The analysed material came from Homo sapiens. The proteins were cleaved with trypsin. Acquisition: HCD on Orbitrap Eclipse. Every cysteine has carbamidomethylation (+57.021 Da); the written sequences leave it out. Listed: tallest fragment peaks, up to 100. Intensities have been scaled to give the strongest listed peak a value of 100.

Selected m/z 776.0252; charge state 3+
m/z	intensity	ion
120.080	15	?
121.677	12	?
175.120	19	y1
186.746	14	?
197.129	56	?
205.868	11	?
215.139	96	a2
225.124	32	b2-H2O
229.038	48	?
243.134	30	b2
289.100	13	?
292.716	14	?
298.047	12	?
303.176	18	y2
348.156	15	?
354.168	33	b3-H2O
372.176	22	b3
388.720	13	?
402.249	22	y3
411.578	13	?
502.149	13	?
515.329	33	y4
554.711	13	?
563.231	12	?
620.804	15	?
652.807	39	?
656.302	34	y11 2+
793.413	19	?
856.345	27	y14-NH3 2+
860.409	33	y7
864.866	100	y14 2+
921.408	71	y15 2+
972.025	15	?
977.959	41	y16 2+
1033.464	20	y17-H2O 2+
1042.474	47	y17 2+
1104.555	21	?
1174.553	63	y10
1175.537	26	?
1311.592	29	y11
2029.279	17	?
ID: EIELLCQEHGQEN[Deamidated]DDLVQR (90%)
Elemental formula: C95H152N28O38S; Calculated monoisotopic mass: 2325.0543 Da; Intensity explained: 64%; Bonds covered: 11 of 18; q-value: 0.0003; Source protein: Microtubule-associated protein RP/EB family member 2 (MAPRE2, Q15555); Residues: 274-292; Protein's organism: Homo sapiens